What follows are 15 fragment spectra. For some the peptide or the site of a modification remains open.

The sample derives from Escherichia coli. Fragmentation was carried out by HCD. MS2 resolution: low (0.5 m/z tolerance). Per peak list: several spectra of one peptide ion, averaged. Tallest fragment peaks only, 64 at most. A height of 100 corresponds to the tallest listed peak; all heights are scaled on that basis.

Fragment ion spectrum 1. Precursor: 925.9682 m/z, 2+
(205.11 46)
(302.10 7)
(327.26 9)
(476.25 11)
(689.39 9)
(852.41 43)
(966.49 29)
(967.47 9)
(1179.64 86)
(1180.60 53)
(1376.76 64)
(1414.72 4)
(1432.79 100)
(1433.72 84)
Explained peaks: 852.41 [y6], 1179.64 [y9], 1432.79 [y12], 205.11 [b2], 476.25 [b5], 1180.60 [y9 M+1], 1433.72 [y12 M+1]
Best candidate: GM(+15.99)LTGPVTILC(+57.02)WSFPR - 90%
Matched intensity: 76%
Protein match: 5-methyltetrahydropteroyltriglutamate--homocysteine methyltransferase (metE, P25665)
Protein's organism: Escherichia coli
Residues the ladder does not order: G1-M2, L3-T4, P6-V7, T8-L10, C11-R16

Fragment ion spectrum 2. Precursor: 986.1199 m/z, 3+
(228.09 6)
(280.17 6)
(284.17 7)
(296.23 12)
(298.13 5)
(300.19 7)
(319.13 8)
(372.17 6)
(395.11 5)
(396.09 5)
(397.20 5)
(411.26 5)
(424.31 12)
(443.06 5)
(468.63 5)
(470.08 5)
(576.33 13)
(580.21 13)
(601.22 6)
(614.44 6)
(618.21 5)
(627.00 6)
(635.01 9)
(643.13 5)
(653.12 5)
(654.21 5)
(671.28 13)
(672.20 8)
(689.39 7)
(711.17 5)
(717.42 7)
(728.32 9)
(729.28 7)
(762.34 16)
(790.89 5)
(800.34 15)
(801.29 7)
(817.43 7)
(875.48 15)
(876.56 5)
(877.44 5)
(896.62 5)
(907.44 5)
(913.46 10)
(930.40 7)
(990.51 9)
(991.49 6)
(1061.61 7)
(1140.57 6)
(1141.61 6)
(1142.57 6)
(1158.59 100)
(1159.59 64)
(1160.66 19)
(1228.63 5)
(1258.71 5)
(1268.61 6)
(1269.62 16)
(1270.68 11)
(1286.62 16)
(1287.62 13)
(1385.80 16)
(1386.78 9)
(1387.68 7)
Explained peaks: 319.13 [y3], 576.33 [y5], 762.34 [y6], 875.48 [y7], 990.51 [y8], 1061.61 [y9], 1158.59 [y10], 1286.62 [y11], 1385.80 [y12], 372.17 [b3], 601.22 [b5], 800.34 [b8], 913.46 [b9], 1228.63 [b12], 1140.57 [y10-H2O], 1268.61 [y11-H2O], 1269.62 [y11-NH3], 654.21 [b6-H2O], 801.29 [b8 M+1], 876.56 [y7 M+1], 991.49 [y8 M+1], 1159.59 [y10 M+1], 1270.68 [y11-NH3 M+1], 1287.62 [y11 M+1], 1386.78 [y12 M+1]
Best candidate: E(-18.01)EMNN(+0.98)AGAIEVSM(+15.99)PVVQPADLWQESGR - 50% / E(-18.01)EMN(+0.98)NAGAIEVSM(+15.99)PVVQPADLWQESGR - 50%
Protein match: Proline--tRNA ligase (proS, P16659)
Protein's organism: Escherichia coli

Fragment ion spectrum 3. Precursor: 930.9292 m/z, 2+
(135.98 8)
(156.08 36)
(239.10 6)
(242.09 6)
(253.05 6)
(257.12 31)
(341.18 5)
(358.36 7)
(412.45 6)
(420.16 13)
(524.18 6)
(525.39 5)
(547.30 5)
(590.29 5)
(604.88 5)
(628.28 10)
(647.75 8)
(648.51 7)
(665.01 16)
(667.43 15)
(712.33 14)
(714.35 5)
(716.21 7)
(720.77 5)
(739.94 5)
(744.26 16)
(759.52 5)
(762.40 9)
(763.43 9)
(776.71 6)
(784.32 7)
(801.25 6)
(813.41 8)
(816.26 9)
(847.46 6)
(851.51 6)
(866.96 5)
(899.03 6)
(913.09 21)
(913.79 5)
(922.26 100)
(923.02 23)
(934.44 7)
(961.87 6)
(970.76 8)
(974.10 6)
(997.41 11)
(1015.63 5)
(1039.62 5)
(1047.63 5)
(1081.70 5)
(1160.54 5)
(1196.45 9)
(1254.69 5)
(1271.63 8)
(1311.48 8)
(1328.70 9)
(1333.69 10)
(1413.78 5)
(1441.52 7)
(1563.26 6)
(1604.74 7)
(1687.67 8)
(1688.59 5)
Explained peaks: 156.08 [y1], 257.12 [y2], 420.16 [y3], 590.29 [y5], 847.46 [y8], 934.44 [y9], 1196.45 [y11], 1333.69 [y12], 667.43 [y12^2], 816.26 [y15^2], 866.96 [y16^2], 1271.63 [b12], 1328.70 [b13], 1441.52 [b14], 1604.74 [b15], 239.10 [y2-H2O], 762.40 [b7-H2O], 763.43 [b7-NH3], 997.41 [b9-NH3], 1254.69 [b12-NH3], 1311.48 [b13-NH3], 712.33 [b14-H2O^2], 1687.67 [b16-H2O], 665.01 [b13^2 or b6], 922.26 [precursor-H2O^2], 135.98 [imm(Y)], 1688.59 [b16-H2O M+1]
Best candidate: QTLGQHDFSAGEGLYTH - 99%
Matched intensity: 59%
Protein match: Aspartate--ammonia ligase (asnA, P00963)
Protein's organism: Escherichia coli
Residues the ladder does not order: L3-Q5, D7-F8, A10-E12

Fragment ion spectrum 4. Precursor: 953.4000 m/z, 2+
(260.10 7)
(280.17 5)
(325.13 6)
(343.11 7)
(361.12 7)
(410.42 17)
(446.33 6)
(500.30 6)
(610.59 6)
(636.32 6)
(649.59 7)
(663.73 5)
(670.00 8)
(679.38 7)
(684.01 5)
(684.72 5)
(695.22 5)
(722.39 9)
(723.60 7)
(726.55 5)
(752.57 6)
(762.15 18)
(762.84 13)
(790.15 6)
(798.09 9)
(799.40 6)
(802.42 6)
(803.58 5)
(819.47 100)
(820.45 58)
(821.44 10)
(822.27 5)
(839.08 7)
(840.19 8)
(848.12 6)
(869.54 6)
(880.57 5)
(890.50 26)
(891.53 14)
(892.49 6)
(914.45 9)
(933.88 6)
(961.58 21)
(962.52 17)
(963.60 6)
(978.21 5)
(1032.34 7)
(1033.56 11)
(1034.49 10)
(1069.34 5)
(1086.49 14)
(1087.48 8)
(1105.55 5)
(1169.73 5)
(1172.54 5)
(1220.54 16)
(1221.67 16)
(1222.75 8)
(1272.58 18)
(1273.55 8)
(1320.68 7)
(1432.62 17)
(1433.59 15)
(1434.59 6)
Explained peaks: 636.32 [y5], 799.40 [y6], 914.45 [y7], 1086.49 [y9], 1272.58 [y10], 1432.62 [y11], 260.10 [b3], 361.12 [b4], 343.11 [b4-H2O], 802.42 [b7-H2O], 446.33 [a5], 1087.48 [y9 M+1], 1273.55 [y10 M+1], 1433.59 [y11 M+1]
Best candidate: MGATIC(+57.02)WGDDYISC(+57.02)TR - 99%
Matched intensity: 19%
Protein match: 3-phosphoshikimate 1-carboxyvinyltransferase (aroA, P0A6D3)
Protein's organism: Escherichia coli
Residues the ladder does not order: M1-A3, G8-D9, I12-R16

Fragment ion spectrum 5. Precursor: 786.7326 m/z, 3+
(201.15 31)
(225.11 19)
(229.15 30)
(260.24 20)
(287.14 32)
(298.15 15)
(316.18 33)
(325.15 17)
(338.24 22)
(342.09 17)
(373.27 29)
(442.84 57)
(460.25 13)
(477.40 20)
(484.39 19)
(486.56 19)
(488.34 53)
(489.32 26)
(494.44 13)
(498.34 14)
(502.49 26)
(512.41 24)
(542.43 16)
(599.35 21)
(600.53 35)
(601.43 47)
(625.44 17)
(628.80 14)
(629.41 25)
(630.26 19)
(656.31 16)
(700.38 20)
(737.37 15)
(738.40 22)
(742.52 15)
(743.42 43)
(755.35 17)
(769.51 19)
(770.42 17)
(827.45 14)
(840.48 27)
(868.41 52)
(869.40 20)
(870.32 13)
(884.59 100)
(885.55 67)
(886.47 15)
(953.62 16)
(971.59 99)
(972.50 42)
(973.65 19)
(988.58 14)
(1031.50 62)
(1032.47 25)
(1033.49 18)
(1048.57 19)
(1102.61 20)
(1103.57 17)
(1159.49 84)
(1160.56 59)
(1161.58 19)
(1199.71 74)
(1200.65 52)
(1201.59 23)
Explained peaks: 260.24 [y2], 373.27 [y3], 488.34 [y4], 601.43 [y5], 700.38 [y6], 884.59 [y8], 442.84 [y8^2], 971.59 [y9], 486.56 [y9^2], 1102.61 [y10], 1199.71 [y11], 600.53 [y11^2], 287.14 [b3], 755.35 [b7], 868.41 [b8], 1031.50 [b9], 1159.49 [b10], 628.80 [b11^2], 769.51 [y7-H2O], 953.62 [y9-H2O], 840.48 [a8], 869.40 [b8 M+1], 885.55 [y8 M+1], 972.50 [y9 M+1], 1032.47 [b9 M+1], 1103.57 [y10 M+1], 1160.56 [b10 M+1], 1200.65 [y11 M+1]
Best candidate: GNDMISHLYQPMSPSVLN(+0.98)LIK - 99%
Matched intensity: 62%
Protein match: Phosphoenolpyruvate-protein phosphotransferase (ptsI, P08839)
Protein's organism: Escherichia coli
Residues the ladder does not order: G1-D3, M4-H7, P14-S15, I20-K21

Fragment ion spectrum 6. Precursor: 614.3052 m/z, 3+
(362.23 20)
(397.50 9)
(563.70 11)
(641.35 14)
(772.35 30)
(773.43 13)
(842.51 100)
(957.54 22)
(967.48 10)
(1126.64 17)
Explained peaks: 362.23 [y4], 842.51 [y8], 1126.64 [y11], 563.70 [y11^2], 772.35 [b8], 773.43 [b8 M+1]
Best candidate: NPEGVAM(+15.99)GINPFVHGSAK - 60% / another sequence or form - 40%

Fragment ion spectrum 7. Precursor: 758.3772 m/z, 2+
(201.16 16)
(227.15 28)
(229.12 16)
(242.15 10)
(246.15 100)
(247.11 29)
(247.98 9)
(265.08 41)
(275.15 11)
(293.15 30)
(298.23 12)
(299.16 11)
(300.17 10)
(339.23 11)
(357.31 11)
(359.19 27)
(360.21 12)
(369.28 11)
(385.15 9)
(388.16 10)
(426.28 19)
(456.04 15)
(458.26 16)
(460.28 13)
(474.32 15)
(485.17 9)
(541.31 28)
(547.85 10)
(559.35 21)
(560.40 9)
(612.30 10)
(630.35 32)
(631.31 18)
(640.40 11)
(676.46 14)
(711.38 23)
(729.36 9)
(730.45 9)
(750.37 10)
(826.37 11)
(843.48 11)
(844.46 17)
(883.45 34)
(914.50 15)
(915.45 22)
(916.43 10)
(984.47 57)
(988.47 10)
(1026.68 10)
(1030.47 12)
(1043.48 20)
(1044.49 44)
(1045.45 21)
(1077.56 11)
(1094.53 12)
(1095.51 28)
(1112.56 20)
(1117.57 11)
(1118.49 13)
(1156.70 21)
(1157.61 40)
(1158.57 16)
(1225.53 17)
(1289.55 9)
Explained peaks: 246.15 [y2], 458.26 [y4], 559.35 [y5], 630.35 [y6], 729.36 [y7], 843.48 [y8], 914.50 [y9], 1043.48 [y10], 1156.70 [y11], 247.11 [b2], 360.21 [b3], 541.31 [y5-H2O], 612.30 [y6-H2O], 711.38 [y7-H2O], 229.12 [b2-H2O or y2-NH3], 560.40 [y5 M+1]
Best candidate: MN(+0.98)IIEANVATPDAR - 90% / MNIIEAN(+0.98)VATPDAR - 10%
Matched intensity: 31%
Protein match: 6,7-dimethyl-8-ribityllumazine synthase (ribE, P61714)
Protein's organism: Escherichia coli
Residues the ladder does not order: M1-N2, P11-D12, A13-R14

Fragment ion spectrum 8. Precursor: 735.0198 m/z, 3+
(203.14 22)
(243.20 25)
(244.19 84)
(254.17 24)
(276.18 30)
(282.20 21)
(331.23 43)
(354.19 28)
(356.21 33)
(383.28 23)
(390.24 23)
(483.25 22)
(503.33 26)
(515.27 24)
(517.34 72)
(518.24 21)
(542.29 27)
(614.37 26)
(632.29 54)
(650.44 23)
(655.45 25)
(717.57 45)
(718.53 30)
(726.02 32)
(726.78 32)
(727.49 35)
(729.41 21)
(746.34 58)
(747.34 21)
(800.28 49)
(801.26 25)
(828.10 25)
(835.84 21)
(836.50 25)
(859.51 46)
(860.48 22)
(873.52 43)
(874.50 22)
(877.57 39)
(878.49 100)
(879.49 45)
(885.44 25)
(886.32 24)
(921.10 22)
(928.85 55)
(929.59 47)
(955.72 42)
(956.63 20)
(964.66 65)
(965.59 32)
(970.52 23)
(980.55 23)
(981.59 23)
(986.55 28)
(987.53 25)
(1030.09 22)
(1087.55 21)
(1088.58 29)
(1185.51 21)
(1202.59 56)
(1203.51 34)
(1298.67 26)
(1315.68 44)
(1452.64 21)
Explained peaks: 244.19 [y2], 331.23 [y3], 517.34 [y5], 632.29 [y6], 746.34 [y7], 859.51 [y8], 987.53 [y9], 1088.58 [y10], 1202.59 [y11], 1315.68 [y12], 1452.64 [y13], 726.78 [y13^2], 800.28 [y14^2], 885.44 [y16^2], 928.85 [y17^2], 964.66 [y18^2], 1030.09 [y19^2], 276.18 [b3], 980.55 [b19^2], 970.52 [y9-NH3], 1298.67 [y12-NH3], 515.27 [b6-H2O], 518.24 [y5 M+1], 747.34 [y7 M+1], 1203.51 [y11 M+1]
Best candidate: GSMASVAFHLNTQLNN(+0.98)GESPK - 98%
Matched intensity: 46%
Protein match: ADP-L-glycero-D-manno-heptose-6-epimerase (hldD, P67910)
Protein's organism: Escherichia coli
Residues the ladder does not order: G1-S2, V6-A7, G17-E18, P20-K21

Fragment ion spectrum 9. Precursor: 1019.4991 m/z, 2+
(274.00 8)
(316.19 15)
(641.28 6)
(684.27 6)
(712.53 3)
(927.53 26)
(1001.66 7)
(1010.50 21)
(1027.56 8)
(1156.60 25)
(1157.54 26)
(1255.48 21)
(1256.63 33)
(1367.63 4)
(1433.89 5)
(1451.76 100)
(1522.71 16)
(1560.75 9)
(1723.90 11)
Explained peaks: 927.53 [y9], 1156.60 [y11], 1451.76 [y14], 1522.71 [y15], 316.19 [b3], 684.27 [b7], 1433.89 [y14-H2O], 1367.63 [b14-NH3], 1255.48 [y12 or b13], 1010.50 [precursor-H2O^2]
Best candidate: AMLAEAPVVNDGSEPVPEGR - 90%
Matched intensity: 68%
Protein match: Multidrug resistance-like ATP-binding protein MdlA (mdlA, P77265)
Protein's organism: Escherichia coli
Residues the ladder does not order: A1-L3, A4-E5, N10-D11, G12-R20

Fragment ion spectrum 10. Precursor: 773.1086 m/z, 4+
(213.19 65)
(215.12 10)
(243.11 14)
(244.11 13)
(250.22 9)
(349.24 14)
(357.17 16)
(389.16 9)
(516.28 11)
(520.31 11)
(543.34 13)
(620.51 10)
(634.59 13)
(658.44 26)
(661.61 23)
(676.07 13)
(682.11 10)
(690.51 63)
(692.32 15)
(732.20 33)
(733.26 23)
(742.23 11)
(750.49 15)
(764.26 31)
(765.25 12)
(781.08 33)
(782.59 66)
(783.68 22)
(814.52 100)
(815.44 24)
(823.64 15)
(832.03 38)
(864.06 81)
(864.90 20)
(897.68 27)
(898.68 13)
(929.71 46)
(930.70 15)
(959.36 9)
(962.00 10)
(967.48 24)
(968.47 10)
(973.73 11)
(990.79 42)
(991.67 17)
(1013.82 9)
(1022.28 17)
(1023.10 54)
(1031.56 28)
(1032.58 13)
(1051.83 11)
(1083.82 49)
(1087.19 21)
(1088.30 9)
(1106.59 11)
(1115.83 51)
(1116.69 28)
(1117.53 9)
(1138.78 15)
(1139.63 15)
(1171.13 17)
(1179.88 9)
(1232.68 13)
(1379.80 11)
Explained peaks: 692.32 [y6], 1031.56 [y9], 516.28 [y9^2], 1379.80 [y12], 690.51 [y12^2], 764.26 [y13^2], 814.52 [y14^2], 864.06 [y15^2], 929.71 [y16^2], 1087.19 [y19^2], 1115.83 [y20^2], 1179.88 [y21^2], 213.19 [b2], 1232.68 [b11], 732.20 [b13^2], 782.59 [b14^2], 1032.58 [y9 M+1]
Best candidate: LVIENYQGEGEMVTM(+15.99)PNHPNKPEM(+15.99)GSR - 99%
Matched intensity: 44%
Protein match: Glutamine--tRNA ligase (glnS, P00962)
Protein's organism: Escherichia coli
Residues the ladder does not order: L1-V2, I3-Y6, E9-E11, P16-H18, P19-K21, P22-R27

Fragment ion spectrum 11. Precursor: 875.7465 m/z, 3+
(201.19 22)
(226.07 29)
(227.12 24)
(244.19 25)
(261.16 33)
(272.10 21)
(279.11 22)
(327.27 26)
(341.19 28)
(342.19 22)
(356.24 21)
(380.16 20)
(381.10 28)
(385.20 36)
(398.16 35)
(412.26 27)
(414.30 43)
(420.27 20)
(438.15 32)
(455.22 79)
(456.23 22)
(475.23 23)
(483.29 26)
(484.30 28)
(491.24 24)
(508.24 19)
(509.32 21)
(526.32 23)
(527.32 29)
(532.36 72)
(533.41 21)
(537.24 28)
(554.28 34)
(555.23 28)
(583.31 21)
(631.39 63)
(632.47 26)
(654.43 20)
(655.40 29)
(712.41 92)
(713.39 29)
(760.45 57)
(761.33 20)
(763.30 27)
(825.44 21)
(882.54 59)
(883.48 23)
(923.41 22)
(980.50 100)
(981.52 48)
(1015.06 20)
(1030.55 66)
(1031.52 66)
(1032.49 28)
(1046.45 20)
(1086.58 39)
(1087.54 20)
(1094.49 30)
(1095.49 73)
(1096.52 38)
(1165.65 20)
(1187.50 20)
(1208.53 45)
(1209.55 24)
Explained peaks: 475.23 [y5], 532.36 [y6], 631.39 [y7], 760.45 [y8], 923.41 [y9], 980.50 [y10], 1095.49 [y11], 1208.53 [y12], 654.43 [y13^2], 483.29 [b5], 554.28 [b6], 1187.50 [b12], 537.24 [b6-NH3], 341.19 [a4], 526.32 [a6], 455.22 [a5 or b10^2], 533.41 [y6 M+1], 632.47 [y7 M+1], 761.33 [y8 M+1], 981.52 [y10 M+1], 1096.52 [y11 M+1], 1209.55 [y12 M+1]
Best candidate: AAPENAVANAYDMVIN(+0.98)GYEVGGGSVR - 90%
Matched intensity: 41%
Protein match: Aspartate--tRNA ligase (aspS, P21889)
Protein's organism: Escherichia coli
Residues the ladder does not order: A1-N5, V7-D12, G22-R26

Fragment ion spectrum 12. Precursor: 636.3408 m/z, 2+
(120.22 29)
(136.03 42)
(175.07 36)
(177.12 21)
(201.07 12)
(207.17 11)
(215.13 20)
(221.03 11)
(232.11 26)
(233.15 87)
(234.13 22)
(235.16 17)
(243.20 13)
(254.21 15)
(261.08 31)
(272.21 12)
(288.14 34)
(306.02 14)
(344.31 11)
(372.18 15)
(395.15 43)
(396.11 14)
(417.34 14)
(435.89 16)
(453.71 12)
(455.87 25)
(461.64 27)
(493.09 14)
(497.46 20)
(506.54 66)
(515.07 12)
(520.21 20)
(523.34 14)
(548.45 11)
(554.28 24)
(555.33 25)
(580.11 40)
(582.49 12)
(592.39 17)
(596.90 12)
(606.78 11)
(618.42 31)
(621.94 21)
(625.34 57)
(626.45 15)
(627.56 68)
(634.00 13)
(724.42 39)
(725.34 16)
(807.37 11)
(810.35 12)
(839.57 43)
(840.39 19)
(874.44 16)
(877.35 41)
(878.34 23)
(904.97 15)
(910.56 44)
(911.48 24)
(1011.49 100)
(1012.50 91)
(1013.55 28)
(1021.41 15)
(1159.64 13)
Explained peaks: 175.07 [y1], 288.14 [y2], 417.34 [y3], 554.28 [y4], 625.34 [y5], 724.42 [y6], 839.57 [y7], 910.56 [y8], 455.87 [y8^2], 1011.49 [y9], 506.54 [y9^2], 580.11 [y10^2], 261.08 [b2], 243.20 [b2-H2O], 233.15 [a2], 520.21 [a5], 627.56 [precursor-H2O^2], 626.45 [y5 M+1], 725.34 [y6 M+1], 840.39 [y7 M+1], 911.48 [y8 M+1]
Best candidate: LFTADVAHELR - 99%
Matched intensity: 48%
Protein match: Sensor protein BasS (basS, P30844)
Protein's organism: Escherichia coli
Residues the ladder does not order: none

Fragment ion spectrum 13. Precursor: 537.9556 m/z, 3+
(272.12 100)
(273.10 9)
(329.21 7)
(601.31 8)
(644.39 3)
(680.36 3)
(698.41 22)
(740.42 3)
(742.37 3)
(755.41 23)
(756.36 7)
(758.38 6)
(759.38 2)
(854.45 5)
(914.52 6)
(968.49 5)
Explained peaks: 272.12 [y2], 601.31 [y5], 698.41 [y6], 755.41 [y7], 854.45 [y8], 968.49 [y9], 644.39 [b6], 758.38 [b7], 914.52 [b9], 680.36 [y6-H2O], 740.42 [b7-H2O], 756.36 [y7 M+1], 759.38 [b7 M+1]
Best candidate: AMLNTLNVGPTLDPR - 90%
Matched intensity: 91%
Protein match: ECA polysaccharide chain length modulation protein (wzzE, P0AG00)
Protein's organism: Escherichia coli
Residues the ladder does not order: A1-L6, T11-D13, P14-R15

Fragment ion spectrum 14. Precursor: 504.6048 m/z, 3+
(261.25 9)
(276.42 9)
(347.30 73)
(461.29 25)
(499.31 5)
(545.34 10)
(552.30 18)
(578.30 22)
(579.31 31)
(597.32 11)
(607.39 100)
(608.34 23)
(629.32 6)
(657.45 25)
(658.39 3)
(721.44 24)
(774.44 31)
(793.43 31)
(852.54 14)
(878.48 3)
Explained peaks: 607.39 [y5], 578.30 [b5-H2O], 579.31 [b5-NH3], 774.44 [b7-H2O], 347.30 [y3 or b6^2], 608.34 [y5 M+1]
Best candidate: QTHQTPVIM(+15.99)LTAR - 60% / another sequence or form - 40%

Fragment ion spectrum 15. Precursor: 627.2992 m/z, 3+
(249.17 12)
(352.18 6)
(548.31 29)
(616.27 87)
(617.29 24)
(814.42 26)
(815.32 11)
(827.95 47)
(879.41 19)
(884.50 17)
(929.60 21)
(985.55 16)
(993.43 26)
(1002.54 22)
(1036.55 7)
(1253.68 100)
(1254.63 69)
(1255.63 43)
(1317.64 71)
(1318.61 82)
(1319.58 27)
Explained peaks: 616.27 [y4], 993.43 [y7], 1317.64 [y10], 1002.54 [b9], 985.55 [b9-NH3], 617.29 [y4 M+1]
Best candidate: LNPTHPNIDYVM(+15.99)YMR - 60% / LNPTHPNIDYVMYM(+15.99)R - 30%
Protein match: Outer membrane protein assembly factor BamD (bamD, P0AC02)
Protein's organism: Escherichia coli